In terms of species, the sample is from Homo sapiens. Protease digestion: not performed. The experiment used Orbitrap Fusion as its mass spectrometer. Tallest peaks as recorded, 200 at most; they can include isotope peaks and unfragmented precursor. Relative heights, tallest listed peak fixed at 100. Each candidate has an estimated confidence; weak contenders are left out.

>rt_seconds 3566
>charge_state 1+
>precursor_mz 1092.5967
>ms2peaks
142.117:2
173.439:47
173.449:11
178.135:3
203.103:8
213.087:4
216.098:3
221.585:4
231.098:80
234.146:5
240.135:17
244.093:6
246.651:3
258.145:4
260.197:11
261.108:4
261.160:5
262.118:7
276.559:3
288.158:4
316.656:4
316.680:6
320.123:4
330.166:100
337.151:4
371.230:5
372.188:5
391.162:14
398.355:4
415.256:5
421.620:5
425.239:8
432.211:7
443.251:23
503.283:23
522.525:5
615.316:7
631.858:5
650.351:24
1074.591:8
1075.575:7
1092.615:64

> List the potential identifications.
1. TEVLFNEKI | firm

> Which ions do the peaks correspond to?
203.10 a(2), 216.10 NE-28 internal, 231.10 b(2), 240.14 EK-18 internal, 244.09 NE internal, 258.15 EK internal, 260.20 y(2), 261.16 LF internal, 262.12 FN internal, 330.17 b(3), 371.23 y(3)-18, 372.19 NEK internal, 391.16 FNE internal, 415.26 a(4), 425.24 b(4)-18, 443.25 b(4), 503.28 y(4), 650.35 y(5), 1074.59 prec-18, 1075.58 prec-17

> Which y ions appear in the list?
y2, y4 and y5.

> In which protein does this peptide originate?
Eukaryotic translation initiation factor 5 (EIF5, P55010), residues 281 to 289.

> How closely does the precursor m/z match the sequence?
Calc. m/z 1092.5936, error +2.9 ppm.